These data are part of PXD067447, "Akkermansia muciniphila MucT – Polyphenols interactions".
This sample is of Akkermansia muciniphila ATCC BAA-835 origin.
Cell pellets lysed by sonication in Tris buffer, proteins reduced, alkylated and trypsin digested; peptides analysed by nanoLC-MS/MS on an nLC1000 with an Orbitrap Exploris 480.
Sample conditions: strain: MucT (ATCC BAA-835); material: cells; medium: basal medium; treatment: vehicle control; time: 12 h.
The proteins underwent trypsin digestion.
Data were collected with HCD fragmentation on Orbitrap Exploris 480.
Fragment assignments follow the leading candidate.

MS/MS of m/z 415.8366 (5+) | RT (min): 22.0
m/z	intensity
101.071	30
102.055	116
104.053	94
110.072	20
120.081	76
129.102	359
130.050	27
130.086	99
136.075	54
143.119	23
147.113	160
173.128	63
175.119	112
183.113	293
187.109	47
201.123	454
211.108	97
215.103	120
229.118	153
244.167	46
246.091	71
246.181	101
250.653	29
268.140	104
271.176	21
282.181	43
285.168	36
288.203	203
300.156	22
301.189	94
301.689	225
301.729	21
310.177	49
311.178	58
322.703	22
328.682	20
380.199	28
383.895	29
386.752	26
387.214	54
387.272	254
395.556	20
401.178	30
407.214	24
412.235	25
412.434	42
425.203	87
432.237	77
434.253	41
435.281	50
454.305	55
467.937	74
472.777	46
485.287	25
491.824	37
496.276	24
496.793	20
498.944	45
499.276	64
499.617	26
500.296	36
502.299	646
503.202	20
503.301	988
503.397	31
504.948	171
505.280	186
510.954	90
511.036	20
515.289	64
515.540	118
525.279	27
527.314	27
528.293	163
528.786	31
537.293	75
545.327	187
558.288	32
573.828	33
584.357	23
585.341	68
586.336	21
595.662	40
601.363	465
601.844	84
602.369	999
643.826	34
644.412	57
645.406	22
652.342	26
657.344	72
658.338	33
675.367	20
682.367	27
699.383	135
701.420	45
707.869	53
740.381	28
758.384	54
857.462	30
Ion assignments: 147.113 [y1] | 246.181 [y2] | 322.703 [y6(2+)] | 386.752 [y7(2+)] | 472.777 [y9(2+)] | 537.293 [y10(2+)] | 434.253 [y12(3+)] | 467.937 [y13(3+)] | 285.168 [b2] | 432.237 [b3] | 545.327 [b4] | 652.342 [b11(2+)] | 510.954 [b13(3+)] | 129.102 [y1-H2O] | 130.086 [y1-NH3] | 528.786 [y10-NH3(2+)] | 268.140 [b2-NH3] | 527.314 [b4-H2O] | 528.293 [b4-NH3] | 657.344 [b5-NH3] | 328.682 [b5-H2O(2+)] | 758.384 [b6-NH3] | 857.462 [b7-NH3] | 643.826 [b11-NH3(2+)] | 707.869 [b12-NH3(2+)] | 101.071 [a1] | 412.235 [parent-H2O(5+)] | 412.434 [parent-NH3(5+)] | 102.055 [Imm-E] | 120.081 [Imm-F]
Peptide candidates:
1. QRFLETVKEGDKVEGIVK, possible
2. QRFLETVKEGDKVEGLVK, possible
Leucine and isoleucine cannot be told apart here.
Measured neutral mass: 2074.147 Da